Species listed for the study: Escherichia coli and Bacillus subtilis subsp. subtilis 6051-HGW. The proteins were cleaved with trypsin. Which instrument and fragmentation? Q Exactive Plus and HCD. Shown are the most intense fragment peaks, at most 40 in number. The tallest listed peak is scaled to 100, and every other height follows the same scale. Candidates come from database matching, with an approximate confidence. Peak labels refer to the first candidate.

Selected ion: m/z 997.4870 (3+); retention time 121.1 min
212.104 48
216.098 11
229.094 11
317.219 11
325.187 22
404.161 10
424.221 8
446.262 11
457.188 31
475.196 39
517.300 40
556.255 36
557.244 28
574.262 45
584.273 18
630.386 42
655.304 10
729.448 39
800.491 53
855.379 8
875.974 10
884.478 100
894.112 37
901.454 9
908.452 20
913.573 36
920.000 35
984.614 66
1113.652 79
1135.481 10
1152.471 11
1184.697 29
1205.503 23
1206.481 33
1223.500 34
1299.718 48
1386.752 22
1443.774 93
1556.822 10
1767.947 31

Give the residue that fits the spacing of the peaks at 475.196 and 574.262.
The gap comes to 99.066. The residue that fits is valine (V), residue mass 99.068.

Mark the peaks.
884.478	y18++
1443.774	y15
1113.652	y11
984.614	y10
800.491	y8
1299.718	y13
212.104	PN internal
574.262	b6
630.386	y6
517.300	y5
475.196	b5
729.448	y7
556.255	b6-H2O
913.573	y9
920.000	y19++
1223.500	b13
1206.481	b13-NH3
457.188	b5-H2O
1767.947	y18
1184.697	y12
557.244	b6-NH3
1205.503	b13-H2O
1386.752	y14
325.187	PNL internal
584.273	PNLGSN(deam) internal
1152.471	b12
317.219	y3
216.098	NT internal
446.262	y4
875.974	y18-NH3++
404.161	b4

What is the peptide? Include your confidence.
1) GMNTAVGDEGGYAPNLGSN(deam)AEALAVIAEAVK (almost certain, 99%)

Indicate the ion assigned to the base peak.
The peak at m/z 884.478 is assigned to y18++, which represents the last 18 residues (PNLGSNAEALAVIAEAVK), charge 2+.